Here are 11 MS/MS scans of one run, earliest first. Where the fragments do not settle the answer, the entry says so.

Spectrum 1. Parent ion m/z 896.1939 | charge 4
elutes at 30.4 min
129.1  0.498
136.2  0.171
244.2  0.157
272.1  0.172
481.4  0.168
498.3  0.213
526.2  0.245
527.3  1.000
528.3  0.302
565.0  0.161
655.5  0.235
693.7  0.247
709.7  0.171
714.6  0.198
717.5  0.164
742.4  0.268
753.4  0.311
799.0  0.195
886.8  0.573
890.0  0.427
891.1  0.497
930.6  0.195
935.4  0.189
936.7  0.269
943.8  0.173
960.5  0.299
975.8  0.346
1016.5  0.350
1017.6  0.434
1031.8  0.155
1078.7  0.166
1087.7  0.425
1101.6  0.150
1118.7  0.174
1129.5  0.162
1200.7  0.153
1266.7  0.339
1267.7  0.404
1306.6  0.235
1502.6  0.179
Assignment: ARLGEASDSELADADKASVASEVSTTSSTSKPPTGR with an M+3 precursor (prob. 0.90)
Explained intensity: 48%
Residues the ladder does not order: A1-E10, D13-V19, A20-E22, S24-T25, S28-T29, K31-R36
Annotated peaks:
m/z 655.5: y6
m/z 742.4: y7 +S
m/z 930.6: y9 +ST
m/z 1017.6: y10 +S
m/z 1118.7: y11 +T
m/z 1306.6: y13 +ST
m/z 1016.5: b10
m/z 1129.5: b11 +L
m/z 1200.7: b12 +A
m/z 943.8: b19²⁺
m/z 1087.7: b22²⁺ +ASE
m/z 1078.7: b22-H2O²⁺
m/z 527.3: y5 or b5
m/z 693.7: y21³⁺ or b14²⁺
m/z 935.4: b19-H2O²⁺ or b19-NH3²⁺
m/z 975.8: y20²⁺ or b30³⁺
m/z 1101.6: y11-NH3 or a11
m/z 891.1: parent-H2O⁴⁺

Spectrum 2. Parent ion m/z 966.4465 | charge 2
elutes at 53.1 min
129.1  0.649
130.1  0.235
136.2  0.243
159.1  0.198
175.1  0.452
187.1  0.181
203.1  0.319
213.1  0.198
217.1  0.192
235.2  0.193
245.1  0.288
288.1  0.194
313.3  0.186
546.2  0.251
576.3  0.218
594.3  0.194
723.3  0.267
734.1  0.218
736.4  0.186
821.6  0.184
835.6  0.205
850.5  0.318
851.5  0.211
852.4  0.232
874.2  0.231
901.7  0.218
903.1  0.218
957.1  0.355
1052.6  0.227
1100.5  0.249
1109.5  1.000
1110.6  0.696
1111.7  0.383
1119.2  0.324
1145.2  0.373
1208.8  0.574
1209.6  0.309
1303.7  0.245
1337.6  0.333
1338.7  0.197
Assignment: MAFDEEVGSDSAELFRK with an M+1 precursor (prob. 0.90)
Explained intensity: 55%
Residues the ladder does not order: M1-A2, F3-D4, S9-D10, S11-K17
Annotated peaks:
m/z 850.5: y7
m/z 1052.6: y9 +SD
m/z 1109.5: y10 +G
m/z 1208.8: y11 +V
m/z 1337.6: y12 +E
m/z 734.1: y13²⁺ +E
m/z 203.1: b2 +MA
m/z 594.3: b5 +FDE
m/z 723.3: b6 +E
m/z 129.1: y1-H2O
m/z 576.3: b5-H2O
m/z 175.1: a2
m/z 957.1: parent-H2O²⁺
m/z 851.5: y7 M+1
m/z 1110.6: y10 M+1
m/z 1209.6: y11 M+1
m/z 1338.7: y12 M+1

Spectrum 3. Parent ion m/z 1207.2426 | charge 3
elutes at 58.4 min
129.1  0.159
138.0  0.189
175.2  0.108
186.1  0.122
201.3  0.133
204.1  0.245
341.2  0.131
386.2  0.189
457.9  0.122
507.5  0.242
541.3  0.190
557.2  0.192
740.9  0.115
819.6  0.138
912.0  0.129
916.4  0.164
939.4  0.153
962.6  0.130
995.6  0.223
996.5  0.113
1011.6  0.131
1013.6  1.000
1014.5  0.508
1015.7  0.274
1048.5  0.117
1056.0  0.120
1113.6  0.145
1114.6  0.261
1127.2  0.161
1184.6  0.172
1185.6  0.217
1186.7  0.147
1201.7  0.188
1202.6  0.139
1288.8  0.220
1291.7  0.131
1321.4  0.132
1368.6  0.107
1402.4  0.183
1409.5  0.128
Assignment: VGIVEPSSATSGDSDDAAPSSSSILSSTPPSASTSPAAK with an M+1 precursor (prob. 0.60)
Annotated peaks:
m/z 386.2: y4
m/z 819.6: y9
m/z 916.4: y10 +P
m/z 1013.6: y11 +P
m/z 507.5: y11²⁺
m/z 1114.6: y12 +T
m/z 1201.7: y13 +S
m/z 1288.8: y14 +S
m/z 557.2: y6-NH3
m/z 995.6: y11-H2O
m/z 1184.6: y13-NH3
m/z 129.1: a2 or y1-H2O
m/z 996.5: y11-H2O M+1
m/z 1014.5: y11 M+1
m/z 1202.6: y13 M+1

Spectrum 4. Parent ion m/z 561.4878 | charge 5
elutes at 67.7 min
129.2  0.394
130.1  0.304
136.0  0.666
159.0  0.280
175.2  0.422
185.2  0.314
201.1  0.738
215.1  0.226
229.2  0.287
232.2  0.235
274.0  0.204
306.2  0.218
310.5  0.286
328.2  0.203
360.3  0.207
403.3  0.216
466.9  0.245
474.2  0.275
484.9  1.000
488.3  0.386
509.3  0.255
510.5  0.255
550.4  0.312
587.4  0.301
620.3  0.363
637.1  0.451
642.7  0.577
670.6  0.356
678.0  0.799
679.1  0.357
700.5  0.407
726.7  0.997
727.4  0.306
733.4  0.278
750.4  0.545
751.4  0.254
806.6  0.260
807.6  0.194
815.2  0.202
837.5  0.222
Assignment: QGHWQIVDLLLTHGADVNMADKQGR with an M+1 precursor (prob. 0.60); or QGHWQIVDLLLTHGADVN(+0.98)MADKQGR (prob. 0.30)
Annotated peaks, assuming the first:
m/z 175.2: y1 +R
m/z 232.2: y2 +G
m/z 360.3: y3 +Q
m/z 488.3: y4 +K
m/z 403.3: y7²⁺ +MAD
m/z 509.3: b4
m/z 637.1: b5 +Q
m/z 815.2: b22³⁺
m/z 215.1: y2-NH3
m/z 306.2: b3-NH3
m/z 733.4: b6-NH3
m/z 750.4: b6 or y14²⁺
m/z 159.0: imm(W)

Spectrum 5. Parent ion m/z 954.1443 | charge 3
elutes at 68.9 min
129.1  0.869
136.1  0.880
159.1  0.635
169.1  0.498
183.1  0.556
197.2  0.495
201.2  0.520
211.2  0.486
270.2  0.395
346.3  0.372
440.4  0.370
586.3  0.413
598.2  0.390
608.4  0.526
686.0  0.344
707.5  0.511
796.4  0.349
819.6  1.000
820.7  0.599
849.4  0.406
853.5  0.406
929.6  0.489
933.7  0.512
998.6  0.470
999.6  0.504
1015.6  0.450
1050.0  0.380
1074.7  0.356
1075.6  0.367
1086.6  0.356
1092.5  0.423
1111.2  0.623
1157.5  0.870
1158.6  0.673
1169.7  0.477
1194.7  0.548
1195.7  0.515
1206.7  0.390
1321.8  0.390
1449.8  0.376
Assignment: TGRLEVSGELDYEESPVYQVYVQAK with an M+1 precursor (prob. 0.90)
Explained intensity: 33%
Residues the ladder does not order: T1-G2, R3-E9, L10-E13, E14-S15, P16-V17, Y18-Q19, Y21-V22, A24-K25
Annotated peaks:
m/z 346.3: y3 +QAK
m/z 608.4: y5 +YV
m/z 707.5: y6 +V
m/z 998.6: y8 +YQ
m/z 1194.7: y10 +PV
m/z 159.1: b2 +TG
m/z 929.6: b9
m/z 1449.8: b13
m/z 1321.8: b23²⁺
m/z 129.1: y1-H2O
m/z 136.1: imm(Y)
m/z 1195.7: y10 M+1

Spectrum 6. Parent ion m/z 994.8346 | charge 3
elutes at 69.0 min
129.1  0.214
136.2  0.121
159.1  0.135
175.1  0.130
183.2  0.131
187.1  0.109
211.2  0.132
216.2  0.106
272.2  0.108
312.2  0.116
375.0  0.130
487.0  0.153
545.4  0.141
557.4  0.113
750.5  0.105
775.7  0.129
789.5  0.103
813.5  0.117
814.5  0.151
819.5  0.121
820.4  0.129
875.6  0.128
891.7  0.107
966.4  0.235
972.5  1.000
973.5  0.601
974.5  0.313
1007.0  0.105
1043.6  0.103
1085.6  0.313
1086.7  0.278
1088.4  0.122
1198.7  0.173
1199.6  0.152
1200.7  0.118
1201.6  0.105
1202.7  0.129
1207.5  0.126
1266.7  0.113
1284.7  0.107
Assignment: ASESITDVHLNDLATSQILPSNESVSPR with an M+2 precursor (prob. 0.90)
Explained intensity: 43%
Residues the ladder does not order: A1-S2, E3-Q17, S21-E23, S24-S26
Annotated peaks:
m/z 175.1: y1 +R
m/z 272.2: y2 +P
m/z 545.4: y5 +SVS
m/z 875.6: y8 +SNE
m/z 972.5: y9 +P
m/z 487.0: y9²⁺
m/z 1085.6: y10 +L
m/z 1198.7: y11 +I
m/z 159.1: b2 +AS
m/z 973.5: y9 M+1
m/z 1199.6: y11 M+1

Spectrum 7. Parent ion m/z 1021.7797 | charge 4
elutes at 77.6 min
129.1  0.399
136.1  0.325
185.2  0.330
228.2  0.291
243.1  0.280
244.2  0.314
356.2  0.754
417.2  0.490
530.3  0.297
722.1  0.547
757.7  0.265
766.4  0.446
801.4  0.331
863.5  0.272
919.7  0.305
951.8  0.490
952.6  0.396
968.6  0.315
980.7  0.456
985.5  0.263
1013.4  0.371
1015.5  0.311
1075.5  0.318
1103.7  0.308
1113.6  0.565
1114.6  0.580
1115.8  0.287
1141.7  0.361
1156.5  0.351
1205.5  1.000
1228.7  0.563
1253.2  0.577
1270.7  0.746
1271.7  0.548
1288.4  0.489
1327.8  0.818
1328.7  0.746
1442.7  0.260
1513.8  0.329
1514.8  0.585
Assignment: LNQIFEITIRPPPSPSGTISAAYGQPQNHSIPVYEMK with an M+3 precursor (prob. 0.60)
Annotated peaks:
m/z 766.4: y6
m/z 1103.7: y9 +HSI
m/z 1442.7: y12 +PQN
m/z 722.1: y12²⁺
m/z 919.7: y26³⁺
m/z 951.8: y27³⁺ +P
m/z 228.2: b2 +LN
m/z 356.2: b3 +Q
m/z 1228.7: b10
m/z 129.1: y1-H2O
m/z 1075.5: b20²⁺ or y30³⁺
m/z 136.1: imm(Y)

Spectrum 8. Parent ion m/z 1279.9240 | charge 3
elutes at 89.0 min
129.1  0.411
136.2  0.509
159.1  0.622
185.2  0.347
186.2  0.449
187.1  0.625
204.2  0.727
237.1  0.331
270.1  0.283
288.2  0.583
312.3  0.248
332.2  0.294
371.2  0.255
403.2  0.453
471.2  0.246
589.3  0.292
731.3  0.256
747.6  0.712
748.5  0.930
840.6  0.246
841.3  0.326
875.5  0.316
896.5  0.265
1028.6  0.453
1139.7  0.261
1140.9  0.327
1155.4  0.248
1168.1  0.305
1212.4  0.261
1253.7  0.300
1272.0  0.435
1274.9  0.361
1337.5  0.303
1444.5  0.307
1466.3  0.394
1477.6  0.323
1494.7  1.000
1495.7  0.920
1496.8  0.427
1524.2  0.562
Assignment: GQGEYTGSWSHGFEVLGVYTWPSGNTYQGTWAQGK with an M+2 precursor (prob. 0.85)
Explained intensity: 39%
Residues the ladder does not order: G1-Q2, G3-W21, P22-G24, T26-Y27, Q28-T30, G34-K35
Annotated peaks:
m/z 204.2: y2 +GK
m/z 332.2: y3 +Q
m/z 403.2: y4 +A
m/z 589.3: y5 +W
m/z 875.5: y8 +QGT
m/z 1139.7: y10 +TY
m/z 1253.7: y11 +N
m/z 1494.7: y14 +PSG
m/z 186.2: b2 +GQ
m/z 129.1: y1-H2O
m/z 136.2: imm(Y)
m/z 159.1: imm(W)
m/z 1495.7: y14 M+1

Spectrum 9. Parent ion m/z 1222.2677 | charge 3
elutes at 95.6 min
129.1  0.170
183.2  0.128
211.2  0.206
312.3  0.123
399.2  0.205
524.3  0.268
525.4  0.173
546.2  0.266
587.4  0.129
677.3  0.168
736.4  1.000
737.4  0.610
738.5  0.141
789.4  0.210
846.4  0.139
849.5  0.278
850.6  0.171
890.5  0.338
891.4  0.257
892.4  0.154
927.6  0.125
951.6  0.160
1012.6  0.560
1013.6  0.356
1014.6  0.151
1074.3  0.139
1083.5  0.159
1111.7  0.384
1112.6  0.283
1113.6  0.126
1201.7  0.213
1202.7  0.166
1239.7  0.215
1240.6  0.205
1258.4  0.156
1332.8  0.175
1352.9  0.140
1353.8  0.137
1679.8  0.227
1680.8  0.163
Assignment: SDRIDAMTPTLGSSNNQLSSSFLQVYIPDYSVR with an M+3 precursor (prob. 0.90)
Explained intensity: 58%
Residues the ladder does not order: S1-D5, A6-M7, P9-L11, G12-L18, S19-F22, P28-D29, Y30-R33
Annotated peaks:
m/z 524.3: y4
m/z 736.4: y6 +PD
m/z 849.5: y7 +I
m/z 1012.6: y8 +Y
m/z 1111.7: y9 +V
m/z 1239.7: y10 +Q
m/z 1352.9: y11 +L
m/z 587.4: b5
m/z 789.4: b7 +AM
m/z 890.5: b8 +T
m/z 1201.7: b11 +PTL
m/z 951.6: b18²⁺
m/z 737.4: y6 M+1
m/z 850.6: y7 M+1
m/z 1013.6: y8 M+1
m/z 1112.6: y9 M+1
m/z 1353.8: y11 M+1

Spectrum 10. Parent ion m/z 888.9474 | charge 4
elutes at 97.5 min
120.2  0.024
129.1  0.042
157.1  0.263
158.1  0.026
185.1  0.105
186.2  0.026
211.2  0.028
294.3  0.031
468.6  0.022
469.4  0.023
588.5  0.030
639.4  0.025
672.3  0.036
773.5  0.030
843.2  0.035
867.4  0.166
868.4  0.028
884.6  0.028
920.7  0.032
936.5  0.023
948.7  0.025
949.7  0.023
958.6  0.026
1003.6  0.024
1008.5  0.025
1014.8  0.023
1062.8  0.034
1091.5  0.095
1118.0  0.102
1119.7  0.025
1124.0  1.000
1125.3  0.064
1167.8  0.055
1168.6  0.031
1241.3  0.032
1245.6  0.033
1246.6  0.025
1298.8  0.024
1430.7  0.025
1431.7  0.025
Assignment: SPPGSARPQELVGTFIQQEVGKLEDDTSGSFFK with an M+1 precursor (prob. 0.85)
Explained intensity: 24%
Residues the ladder does not order: S1-P2, P3-F15, I16-V20, G21-K22, L23-D26, S28-F31, F32-K33
Annotated peaks:
m/z 294.3: y2 +FK
m/z 672.3: y6
m/z 773.5: y7 +T
m/z 1245.6: y11
m/z 1430.7: y13 +GK
m/z 1014.8: y18²⁺
m/z 185.1: b2 +SP
m/z 129.1: y1-H2O
m/z 157.1: a2
m/z 469.4: a6
m/z 120.2: imm(F)
m/z 1246.6: y11 M+1

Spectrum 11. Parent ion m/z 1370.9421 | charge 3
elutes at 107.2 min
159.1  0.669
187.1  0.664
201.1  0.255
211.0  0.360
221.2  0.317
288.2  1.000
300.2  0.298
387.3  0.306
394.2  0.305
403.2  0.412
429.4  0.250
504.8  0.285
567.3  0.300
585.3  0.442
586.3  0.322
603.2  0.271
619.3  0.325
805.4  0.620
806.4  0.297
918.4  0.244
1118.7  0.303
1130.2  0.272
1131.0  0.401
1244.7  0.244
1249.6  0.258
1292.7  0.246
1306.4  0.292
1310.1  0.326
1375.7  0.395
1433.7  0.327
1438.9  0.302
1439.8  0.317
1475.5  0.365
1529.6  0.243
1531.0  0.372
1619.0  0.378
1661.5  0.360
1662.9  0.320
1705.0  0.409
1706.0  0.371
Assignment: SVLSSEVSSGTEAEEEDDGMNDLNHEVMSLIWSEDLR with an M+1 precursor (prob. 0.85)
Explained intensity: 55%
Residues the ladder does not order: S1-V2, S5-E6, S9-A13, G19-V27, S29-L30, S33-E34, L36-R37
Annotated peaks:
m/z 288.2: y2 +LR
m/z 403.2: y3 +D
m/z 619.3: y5 +SE
m/z 805.4: y6 +W
m/z 918.4: y7 +I
m/z 1118.7: y9 +SL
m/z 1249.6: y10 +M
m/z 1130.2: y19²⁺
m/z 1244.7: y21²⁺ +DD
m/z 1438.9: y24²⁺ +EEE
m/z 1661.5: y29²⁺
m/z 1705.0: y30²⁺ +S
m/z 187.1: b2 +SV
m/z 300.2: b3 +L
m/z 387.3: b4 +S
m/z 603.2: b6 +SE
m/z 1529.6: y26-H2O²⁺
m/z 585.3: b6-H2O
m/z 159.1: imm(W)
m/z 806.4: y6 M+1

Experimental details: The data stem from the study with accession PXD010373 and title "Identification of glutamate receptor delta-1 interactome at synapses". In terms of species, the sample is from Mus musculus. Sample details: strain: Swiss; material: brain synaptic membrane fraction; time: postnatal day 15; extract: immunoprecipitation, on-bead tryptic digest. The enzyme used for digestion was trypsin. Instrument = Orbitrap Fusion Lumos; fragmentation = HCD. Low-resolution MS/MS; allow 0.5 m/z on fragment masses.